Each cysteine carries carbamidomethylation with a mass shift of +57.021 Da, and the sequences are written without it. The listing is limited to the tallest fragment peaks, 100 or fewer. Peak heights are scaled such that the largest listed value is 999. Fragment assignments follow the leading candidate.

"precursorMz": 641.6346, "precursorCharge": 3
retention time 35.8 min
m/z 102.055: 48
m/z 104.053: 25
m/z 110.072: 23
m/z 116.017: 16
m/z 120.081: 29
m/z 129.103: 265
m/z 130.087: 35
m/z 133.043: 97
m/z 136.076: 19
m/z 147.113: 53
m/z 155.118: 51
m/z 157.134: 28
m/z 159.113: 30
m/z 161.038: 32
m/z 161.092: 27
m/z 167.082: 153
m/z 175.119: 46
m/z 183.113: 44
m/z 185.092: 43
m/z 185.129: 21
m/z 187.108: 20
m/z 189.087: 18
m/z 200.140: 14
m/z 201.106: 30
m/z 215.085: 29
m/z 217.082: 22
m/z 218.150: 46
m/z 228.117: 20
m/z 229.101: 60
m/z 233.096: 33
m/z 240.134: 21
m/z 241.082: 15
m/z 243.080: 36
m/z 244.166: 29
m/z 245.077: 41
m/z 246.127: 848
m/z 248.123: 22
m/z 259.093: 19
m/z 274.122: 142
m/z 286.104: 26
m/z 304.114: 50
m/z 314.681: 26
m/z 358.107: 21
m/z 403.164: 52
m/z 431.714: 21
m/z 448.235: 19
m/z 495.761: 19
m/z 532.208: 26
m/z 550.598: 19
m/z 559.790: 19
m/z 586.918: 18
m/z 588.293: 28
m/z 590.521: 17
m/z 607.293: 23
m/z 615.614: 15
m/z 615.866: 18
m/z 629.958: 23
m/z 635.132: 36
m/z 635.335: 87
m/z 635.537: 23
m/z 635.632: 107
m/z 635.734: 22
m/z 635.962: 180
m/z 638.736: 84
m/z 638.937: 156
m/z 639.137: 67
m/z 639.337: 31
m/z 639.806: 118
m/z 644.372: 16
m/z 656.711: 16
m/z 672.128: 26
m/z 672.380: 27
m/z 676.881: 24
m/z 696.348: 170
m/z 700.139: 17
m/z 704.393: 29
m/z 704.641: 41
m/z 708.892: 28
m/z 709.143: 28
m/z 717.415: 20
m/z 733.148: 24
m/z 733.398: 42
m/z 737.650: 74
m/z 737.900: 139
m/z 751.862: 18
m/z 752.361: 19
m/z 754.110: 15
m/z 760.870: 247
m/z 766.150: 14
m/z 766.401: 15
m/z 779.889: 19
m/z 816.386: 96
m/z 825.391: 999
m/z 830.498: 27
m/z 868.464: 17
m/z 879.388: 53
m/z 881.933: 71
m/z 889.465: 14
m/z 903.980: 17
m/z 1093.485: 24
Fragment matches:
* 175.119 = y1
* 448.235 = y3
* 431.714 = y6^2
* 495.761 = y7^2
* 559.790 = y8^2
* 639.806 = y9^2
* 696.348 = y10^2
* 760.870 = y11^2
* 825.391 = y12^2
* 550.598 = y12^3
* 881.933 = y13^2
* 588.293 = y13^3
* 274.122 = b2
* 403.164 = b3
* 532.208 = b4
* 751.862 = y11-H2O^2
* 752.361 = y11-NH3^2
* 816.386 = y12-H2O^2
* 133.043 = a1
* 246.127 = a2
* 635.632 = prec-H2O^3
* 635.962 = prec-NH3^3
* 241.082 = internal-EE-H2O
* 259.093 = internal-EE
* 102.055 = Imm-E
First choice: CIEELCQKREELCR, probability 99%
Modified residues: only the fixed ones
Mass error: +0.6 ppm
Backbone bonds with an ion: 10 of 13
From protein: Microtubule nucleation factor SSNA1 (SSNA1, O43805)
Location: 18-31
Neutral mass: 1921.882 Da

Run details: Sampled organism(s): Homo sapiens. Recorded for this sample: strain: K562; material: cytoplasmic fraction; extract: total protein; method: nanoLC-MS/MS Q Exactive Plus, data-dependent; fraction: unfractionated. The proteins were cleaved with trypsin. Ions fragmented via HCD.